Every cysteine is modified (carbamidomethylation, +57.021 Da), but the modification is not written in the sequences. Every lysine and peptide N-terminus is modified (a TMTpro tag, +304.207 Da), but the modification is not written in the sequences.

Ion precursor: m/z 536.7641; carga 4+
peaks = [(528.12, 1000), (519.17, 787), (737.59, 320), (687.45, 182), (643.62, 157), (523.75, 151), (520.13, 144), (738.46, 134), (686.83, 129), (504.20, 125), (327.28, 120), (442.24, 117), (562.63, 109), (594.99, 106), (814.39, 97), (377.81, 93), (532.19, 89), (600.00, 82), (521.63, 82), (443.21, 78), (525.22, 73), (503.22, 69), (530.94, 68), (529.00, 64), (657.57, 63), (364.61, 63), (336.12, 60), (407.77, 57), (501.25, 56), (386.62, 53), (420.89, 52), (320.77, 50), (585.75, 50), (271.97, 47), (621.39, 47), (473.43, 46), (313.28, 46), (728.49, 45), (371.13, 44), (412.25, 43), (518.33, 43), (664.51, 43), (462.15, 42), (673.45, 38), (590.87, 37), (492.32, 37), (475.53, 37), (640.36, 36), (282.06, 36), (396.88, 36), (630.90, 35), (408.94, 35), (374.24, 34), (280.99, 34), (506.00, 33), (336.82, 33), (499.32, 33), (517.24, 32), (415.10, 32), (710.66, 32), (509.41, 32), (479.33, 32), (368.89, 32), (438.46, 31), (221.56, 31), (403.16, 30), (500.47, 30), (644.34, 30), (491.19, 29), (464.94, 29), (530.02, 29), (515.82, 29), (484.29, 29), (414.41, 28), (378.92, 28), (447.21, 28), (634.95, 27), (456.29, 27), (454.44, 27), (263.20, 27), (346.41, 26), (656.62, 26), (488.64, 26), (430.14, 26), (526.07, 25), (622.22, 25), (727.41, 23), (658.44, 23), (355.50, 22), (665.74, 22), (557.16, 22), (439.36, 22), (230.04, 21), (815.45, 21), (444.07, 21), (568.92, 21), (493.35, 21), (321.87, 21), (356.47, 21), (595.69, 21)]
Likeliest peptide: HTQTSSGGQAASSHEQAR (99%)
PTMs: only the fixed ones; Calculated monoisotopic mass: 2143.0327 Da; Share of listed intensity explained: 18%; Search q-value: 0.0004; From protein: Filaggrin (FLG, P20930); Neutral mass: 2143.027 Da
Peak labels:
* 737.59 = y(15)^2+
* 643.62 = y(13)^2+
* 686.83 = y(14)^2+
* 442.24 = b(1)
* 594.99 = b(9)^2+
* 814.39 = y(7)
* 532.19 = precursor-H2O^4+
* 600.00 = y(12)^2+
* 503.22 = y(4)
* 640.36 = y(5)
* 374.24 = y(3)
* 727.41 = y(6)
* 815.45 = y(7) 13C

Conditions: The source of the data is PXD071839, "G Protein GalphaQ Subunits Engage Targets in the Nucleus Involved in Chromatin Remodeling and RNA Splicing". Species of origin: Homo sapiens. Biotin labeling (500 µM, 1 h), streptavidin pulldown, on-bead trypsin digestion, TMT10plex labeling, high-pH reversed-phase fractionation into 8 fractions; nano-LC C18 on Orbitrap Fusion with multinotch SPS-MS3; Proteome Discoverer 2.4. Proteins were subjected to digestion with trypsin. Mass spectrometer Orbitrap Fusion, fragmentation CID. MS2 resolution: low (0.5 m/z tolerance).